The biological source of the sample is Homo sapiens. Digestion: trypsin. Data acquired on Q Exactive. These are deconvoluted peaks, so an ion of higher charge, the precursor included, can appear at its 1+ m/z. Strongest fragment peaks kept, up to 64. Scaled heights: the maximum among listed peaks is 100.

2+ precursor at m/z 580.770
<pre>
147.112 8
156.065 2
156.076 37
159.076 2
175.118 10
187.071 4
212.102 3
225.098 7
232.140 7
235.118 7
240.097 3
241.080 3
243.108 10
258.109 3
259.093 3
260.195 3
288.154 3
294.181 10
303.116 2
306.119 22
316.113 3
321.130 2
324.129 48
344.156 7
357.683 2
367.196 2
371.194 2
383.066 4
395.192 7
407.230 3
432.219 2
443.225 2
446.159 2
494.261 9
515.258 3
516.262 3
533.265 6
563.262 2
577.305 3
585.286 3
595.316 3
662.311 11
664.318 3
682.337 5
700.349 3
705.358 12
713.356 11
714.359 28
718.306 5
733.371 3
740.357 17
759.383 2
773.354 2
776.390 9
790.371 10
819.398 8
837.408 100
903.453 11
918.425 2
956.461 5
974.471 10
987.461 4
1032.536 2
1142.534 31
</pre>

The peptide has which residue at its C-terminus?
Histidine, i.e. H.

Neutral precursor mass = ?
By the relation M = (m/z − 1.00728) × 2, M is 1159.525 Da.

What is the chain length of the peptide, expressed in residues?
Number of residues: 11.

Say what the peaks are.
156.076 [y1+ +H], 243.108 [y2+ +S], 344.156 [y3+ +T], 443.225 [y4+ +V], 740.357 [y7+ +PAE], 837.408 [y8+ +P], 974.471 [y9+ +H], 187.071 [b2+ +AD], 324.129 [b3+ +H], 918.425 [b9+], 225.098 [y2-H2O+], 819.398 [y8-H2O+], 956.461 [y9-H2O+], 306.119 [b3-H2O+], 159.076 [a2+], 235.118 [HP internal], 288.154 [VTS internal], 395.192 [PPAE internal], 494.261 [PPAEV internal], 585.286 [PAEVTS internal]

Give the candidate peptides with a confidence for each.
* ADHPPAEVTSH (very strong)

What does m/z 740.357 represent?
The annotation at m/z 740.357 is y7+, which stands for the last 7 residues (PAEVTSH), charge 1+.